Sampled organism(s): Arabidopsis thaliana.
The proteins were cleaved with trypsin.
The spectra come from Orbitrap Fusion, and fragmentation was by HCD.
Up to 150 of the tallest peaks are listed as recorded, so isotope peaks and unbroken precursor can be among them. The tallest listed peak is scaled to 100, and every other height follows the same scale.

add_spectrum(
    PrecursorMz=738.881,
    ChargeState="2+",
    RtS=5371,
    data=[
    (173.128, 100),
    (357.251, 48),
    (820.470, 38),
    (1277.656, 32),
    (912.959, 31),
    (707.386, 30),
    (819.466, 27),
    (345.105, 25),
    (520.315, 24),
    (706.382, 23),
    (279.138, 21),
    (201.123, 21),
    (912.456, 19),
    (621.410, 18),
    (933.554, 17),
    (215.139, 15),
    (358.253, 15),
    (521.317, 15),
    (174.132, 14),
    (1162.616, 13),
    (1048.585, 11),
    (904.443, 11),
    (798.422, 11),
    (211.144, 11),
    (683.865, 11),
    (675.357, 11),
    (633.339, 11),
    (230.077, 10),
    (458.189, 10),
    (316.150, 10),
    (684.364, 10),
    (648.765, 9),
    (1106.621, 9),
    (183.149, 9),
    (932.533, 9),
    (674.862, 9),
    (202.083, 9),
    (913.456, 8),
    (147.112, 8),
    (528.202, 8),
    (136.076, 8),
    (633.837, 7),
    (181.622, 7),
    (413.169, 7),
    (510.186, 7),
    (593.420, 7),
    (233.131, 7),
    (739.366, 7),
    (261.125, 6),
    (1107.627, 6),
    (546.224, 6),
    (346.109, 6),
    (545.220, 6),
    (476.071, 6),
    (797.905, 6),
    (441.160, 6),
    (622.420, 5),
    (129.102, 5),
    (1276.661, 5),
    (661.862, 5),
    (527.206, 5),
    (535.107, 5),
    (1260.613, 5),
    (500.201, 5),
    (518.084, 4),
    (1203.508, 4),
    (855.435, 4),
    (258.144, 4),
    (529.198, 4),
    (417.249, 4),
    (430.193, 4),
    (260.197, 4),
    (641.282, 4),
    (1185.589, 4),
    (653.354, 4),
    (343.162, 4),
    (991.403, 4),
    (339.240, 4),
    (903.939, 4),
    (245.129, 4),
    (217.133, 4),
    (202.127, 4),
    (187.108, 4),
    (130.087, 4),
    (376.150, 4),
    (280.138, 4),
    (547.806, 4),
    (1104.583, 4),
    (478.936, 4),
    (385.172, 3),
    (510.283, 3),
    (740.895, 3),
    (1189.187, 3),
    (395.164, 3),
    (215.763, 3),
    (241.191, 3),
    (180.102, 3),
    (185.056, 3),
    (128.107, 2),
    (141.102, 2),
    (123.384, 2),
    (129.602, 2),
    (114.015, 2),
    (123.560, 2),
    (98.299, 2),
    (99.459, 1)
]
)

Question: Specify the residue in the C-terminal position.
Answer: Lysine (K).

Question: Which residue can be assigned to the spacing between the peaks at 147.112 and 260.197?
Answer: They sit 113.085 apart, and that matches leucine or isoleucine (L/I) (residue mass 113.084).

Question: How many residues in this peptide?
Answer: 13 amino acid residues.

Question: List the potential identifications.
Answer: SIDNDILGEYPIK, probability 99%

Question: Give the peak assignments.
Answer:
- 173.128: a(2)
- 357.251: y(3)
- 819.466: y(7)
- 345.105: internal DND
- 520.315: y(4)
- 706.382: y(6)
- 201.123: b(2)
- 358.253: y(3) isotope
- 521.317: y(4) isotope
- 174.132: a(2) isotope
- 458.189: internal IDND
- 316.150: b(3)
- 932.533: y(8)
- 147.112: y(1)
- 528.202: b(5)-NH3
- 136.076: Y immonium
- 413.169: b(4)-NH3
- 346.109: internal DND isotope
- 545.220: b(5)
- 129.102: y(1)-H2O
- 1276.661: y(11)
- 527.206: b(5)-H2O
- 430.193: b(4)
- 260.197: y(2)
- 641.282: b(6)-NH3
- 343.162: internal IDN
- 339.240: y(3)-H2O
- 202.127: b(2) isotope
- 130.087: y(1)-NH3

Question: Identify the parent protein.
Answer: Protein LUTEIN DEFICIENT 5, chloroplastic (CYP97A3, Q93VK5), residues 448 to 460; number of other genes with the same peptide: 1.

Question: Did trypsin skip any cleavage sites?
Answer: No.